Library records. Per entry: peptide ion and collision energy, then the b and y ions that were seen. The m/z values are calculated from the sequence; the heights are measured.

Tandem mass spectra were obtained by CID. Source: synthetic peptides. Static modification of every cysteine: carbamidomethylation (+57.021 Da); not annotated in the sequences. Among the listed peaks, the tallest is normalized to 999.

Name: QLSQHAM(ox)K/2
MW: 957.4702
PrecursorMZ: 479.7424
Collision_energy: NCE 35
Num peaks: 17
147.113 149 y1
242.150 253 b2
294.148 10 y2
315.655 39 y5 2+
329.182 29 b3
333.172 34 b6 2+
359.171 999 y6 2+
365.185 30 y3
415.713 148 y7 2+
457.241 301 b4
502.244 8 y4
594.299 20 b5
630.303 15 y5
665.337 10 b6
717.335 830 y6
812.372 649 b7
830.419 257 y7

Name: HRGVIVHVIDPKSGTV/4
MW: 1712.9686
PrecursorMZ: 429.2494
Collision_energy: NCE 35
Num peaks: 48
147.587 2 b2 2+
150.757 1 b4 3+
176.098 2 b3 2+
188.452 1 b5 3+
219.134 5 y2
221.475 1 b6 3+
246.145 3 y5 2+
267.161 53 b7 3+
282.174 10 b5 2+
294.671 85 y6 2+
300.184 126 b8 3+
331.708 19 b6 2+
337.879 160 b9 3+
351.189 8 b3
352.185 6 y7 2+
363.187 5 y4
376.221 999 b10 3+
400.238 615 b7 2+
408.727 45 y8 2+
422.247 1 y12 3+
449.772 386 b8 2+
450.257 217 b4
451.270 15 b12 3+
455.270 2 y13 3+
458.261 16 y9 2+
474.277 11 y14 3+
480.281 3 b13 3+
491.282 17 y5
499.288 17 b14 3+
506.314 38 b9 2+
532.970 131 b15 3+
563.828 243 b10 2+
576.325 4 y11 2+
588.335 429 y6
612.354 26 b11 2+
632.867 3 y12 2+
662.410 82 b6
676.401 9 b12 2+
682.401 5 y13 2+
703.362 190 y7
710.912 2 y14 2+
748.428 1 b14 2+
799.469 9 b7
816.446 61 y8
898.537 2 b8
915.515 3 y9
1011.621 1 b9
1126.648 3 b10

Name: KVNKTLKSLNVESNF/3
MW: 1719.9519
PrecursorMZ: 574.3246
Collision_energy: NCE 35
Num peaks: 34
166.086 35 y1
228.171 6 b2
280.129 45 y2
286.182 3 b5 2+
342.214 7 b3
342.724 7 b6 2+
367.161 46 y3
406.771 24 b7 2+
450.287 9 b8 2+
470.309 16 b4
496.204 43 y4
506.829 35 b9 2+
563.851 73 b10 2+
595.272 15 y5
613.385 137 b11 2+
626.333 4 y11 2+
677.906 311 b12 2+
684.440 12 b6
690.380 8 y12 2+
709.315 12 y6
721.422 242 b13 2+
747.402 18 y13 2+
778.444 999 b14 2+
796.936 145 y14 2+
812.535 7 b7
822.399 2 y7
899.567 2 b8
909.431 6 y8
1012.651 3 b9
1037.526 2 y9
1126.694 1 b10
1150.610 1 y10
1225.763 1 b11
1251.658 1 y11

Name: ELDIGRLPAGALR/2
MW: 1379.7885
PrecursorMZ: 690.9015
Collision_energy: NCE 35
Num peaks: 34
243.134 8 b2
288.203 11 y2
292.679 5 y6 2+
342.687 12 b6 2+
349.221 19 y7 2+
358.161 19 b3
359.240 13 y3
399.229 20 b7 2+
416.262 30 y4
427.272 17 y8 2+
455.783 30 y9 2+
471.245 16 b4
483.274 15 b9 2+
487.299 27 y5
511.785 11 b10 2+
512.325 999 y10 2+
528.266 34 b5
547.304 17 b11 2+
569.838 52 y11 2+
584.352 165 y6
626.380 289 y12 2+
684.367 42 b6
697.436 56 y7
797.452 42 b7
853.537 6 y8
894.504 53 b8
910.558 9 y9
965.541 20 b9
1022.563 8 b10
1023.642 18 y10
1093.600 25 b11
1138.669 9 y11
1206.684 57 b12
1251.753 4 y12

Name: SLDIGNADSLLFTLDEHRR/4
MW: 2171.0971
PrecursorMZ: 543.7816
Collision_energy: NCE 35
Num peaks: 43
166.114 1 y2 2+
175.119 10 y1
201.123 348 b2
238.121 2 y5 3+
299.164 20 y4 2+
309.498 2 y7 3+
316.150 166 b3
331.220 3 y2
356.678 25 y5 2+
358.521 57 y8 3+
396.216 86 y9 3+
413.220 67 y6 2+
429.234 130 b4
433.910 44 y10 3+
462.921 70 y11 3+
463.744 154 y7 2+
468.279 35 y3
486.256 83 b5
501.263 80 y12 3+
537.278 358 y8 2+
562.957 49 y14 3+
593.820 710 y9 2+
597.322 25 y4
600.299 137 b6
619.659 522 y16 3+
650.362 157 y10 2+
666.669 11 b18 3+
671.336 35 b7
693.878 408 y11 2+
695.696 40 y18 3+
712.349 4 y5
751.392 394 y12 2+
786.910 154 y13 2+
825.433 9 y6
843.932 47 y14 2+
872.442 999 y15 2+
873.395 412 b9
921.449 3 b17 2+
926.480 1 y7
986.479 59 b10
986.498 59 y17 2+
999.500 2 b18 2+
1099.563 17 b11

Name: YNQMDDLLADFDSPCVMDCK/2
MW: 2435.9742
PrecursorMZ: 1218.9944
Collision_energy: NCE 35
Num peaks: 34
406.172 22 b3
422.170 64 y3
537.213 20 b4
553.211 145 y4
652.240 81 b5
652.279 81 y5
687.262 11 y11 2+
767.266 55 b6
779.323 4 y13 2+
812.310 49 y6
835.865 46 y14 2+
880.351 111 b7
893.378 22 y15 2+
909.363 687 y7
993.435 251 b8
996.395 685 y8
1016.412 15 y17 2+
1064.472 224 b9
1080.441 67 y18 2+
1111.422 423 y9
1179.499 258 b10
1258.490 548 y10
1326.567 112 b11
1373.517 810 y11
1441.594 240 b12
1444.554 999 y12
1528.626 220 b13
1557.638 436 y13
1625.679 1 b14
1670.722 125 y14
1785.709 105 b15
1785.749 105 y15
1884.778 97 b16
1900.776 85 y16

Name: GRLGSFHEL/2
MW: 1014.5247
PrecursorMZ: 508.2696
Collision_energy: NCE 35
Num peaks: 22
192.621 1 b4 2+
214.130 13 b2
236.137 1 b5 2+
261.145 13 y2
273.140 2 y4 2+
309.672 1 b6 2+
316.656 3 y5 2+
327.214 5 b3
345.166 1 y6 2+
378.201 539 b7 2+
384.235 9 b4
398.203 45 y3
442.722 999 b8 2+
471.267 22 b5
479.759 2 y8 2+
545.272 13 y4
618.336 192 b6
632.304 5 y5
689.325 11 y6
755.395 227 b7
802.409 20 y7
884.437 5 b8

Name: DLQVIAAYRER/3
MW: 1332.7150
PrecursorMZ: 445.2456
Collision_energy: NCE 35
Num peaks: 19
175.119 8 y1
229.118 112 b2
304.162 1 y2
312.167 10 y4 2+
347.685 23 y5 2+
357.177 57 b3
383.204 51 y6 2+
439.746 159 y7 2+
456.245 33 b4
460.263 8 y3
489.280 557 y8 2+
553.309 999 y9 2+
569.329 10 b5
580.309 3 b10 2+
623.326 2 y4
640.366 10 b6
694.363 1 y5
711.404 2 b7
765.400 1 y6

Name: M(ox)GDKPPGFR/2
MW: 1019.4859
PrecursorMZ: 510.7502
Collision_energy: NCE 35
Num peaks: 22
175.119 22 y1
205.064 104 b2
273.123 1 b5 2+
287.161 49 y5 2+
320.091 179 b3
322.187 8 y2
350.160 3 b7 2+
351.208 83 y6 2+
379.209 16 y3
408.722 21 y7 2+
423.694 5 b8 2+
437.233 26 y8 2+
448.186 67 b4
476.262 117 y4
545.239 15 b5
573.314 999 y5
642.292 6 b6
699.313 6 b7
701.409 169 y6
816.436 21 y7
846.381 28 b8
873.458 18 y8

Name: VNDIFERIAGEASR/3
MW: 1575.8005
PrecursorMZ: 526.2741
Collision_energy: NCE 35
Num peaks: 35
167.098 1 y3 2+
175.119 9 y1
214.119 65 b2
231.619 2 y4 2+
260.130 6 y5 2+
262.151 14 y2
295.648 13 y6 2+
329.146 97 b3
333.188 46 y3
352.190 7 y7 2+
430.241 68 y8 2+
437.725 50 b7 2+
442.230 89 b4
462.231 46 y4
494.762 196 y9 2+
519.252 220 y5
558.296 24 b10 2+
568.296 566 y10 2+
589.298 19 b5
590.289 169 y6
622.817 32 b11 2+
624.838 169 y11 2+
658.336 20 b12 2+
682.352 999 y12 2+
701.852 9 b13 2+
703.373 26 y7
718.341 9 b6
739.373 307 y13 2+
859.474 2 y8
874.442 25 b7
987.526 9 b8
988.517 6 y9
1058.563 3 b9
1115.584 1 b10
1244.627 1 b11

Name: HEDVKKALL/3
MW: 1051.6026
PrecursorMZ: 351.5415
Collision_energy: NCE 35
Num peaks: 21
132.102 11 y1
241.106 1 b4 2+
245.186 1 y2
267.109 9 b2
286.710 7 y5 2+
305.153 1 b5 2+
316.223 1 y3
336.244 999 y6 2+
369.201 3 b6 2+
382.136 314 b3
393.758 1 y7 2+
404.719 3 b7 2+
444.318 19 y4
458.279 4 y8 2+
461.261 43 b8 2+
481.204 4 b4
572.413 8 y5
609.299 1 b5
671.481 1 y6
737.394 1 b6
786.508 1 y7